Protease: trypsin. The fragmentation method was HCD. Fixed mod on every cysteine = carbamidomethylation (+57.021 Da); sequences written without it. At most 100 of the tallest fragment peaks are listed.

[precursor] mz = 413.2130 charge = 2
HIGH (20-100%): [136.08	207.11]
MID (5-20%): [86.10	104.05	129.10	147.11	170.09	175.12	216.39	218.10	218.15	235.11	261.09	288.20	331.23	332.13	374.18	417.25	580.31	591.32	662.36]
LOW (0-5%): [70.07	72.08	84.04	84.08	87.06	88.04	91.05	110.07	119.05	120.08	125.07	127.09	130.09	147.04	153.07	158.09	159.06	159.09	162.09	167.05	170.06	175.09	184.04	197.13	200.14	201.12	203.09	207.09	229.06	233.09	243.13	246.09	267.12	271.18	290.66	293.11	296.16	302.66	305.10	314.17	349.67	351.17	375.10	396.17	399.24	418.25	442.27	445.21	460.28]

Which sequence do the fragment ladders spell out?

Precursor m/z 413.2130 at 2+ works out to 824.411 Da neutral mass.

From the C-terminus, the y series, with water plus one proton (19.018) as its origin:
y1 147.11: +128.09 = K
y2 218.15: +71.04 = A
y3 331.23: +113.08 = L/I
y4 460.28: +129.05 = E
y5 591.32: +131.04 = M
y6 662.36: +71.04 = A
Taking the last y ion from MH+ leaves 163.06 = Y

Peptide matched to the spectrum: YAMELAK, computed mass 824.410 Da. The ladders do not distinguish L from I.

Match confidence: very strong
Annotation: 136.08: imm Y, 207.11: a2, 86.10: imm L/I, 218.15: y2, 332.13: internal AME, 261.09: internal ME, 129.10: y1-H2O, 104.05: imm M, 147.11: y1, 591.32: y5, 331.23: y3, 235.11: b2, 662.36: y6, 374.18: internal MEL, 130.09: y1-NH3, 84.08: imm K-NH3, 203.09: internal AM, 460.28: y4, 175.09: internal AM-CO, 200.14: y2-H2O, 445.21: internal AMEL, 442.27: y4-H2O, 243.13: internal EL, 201.12: y2-NH3, 314.17: internal ELA, 296.16: y5^2, 84.04: imm E-H2O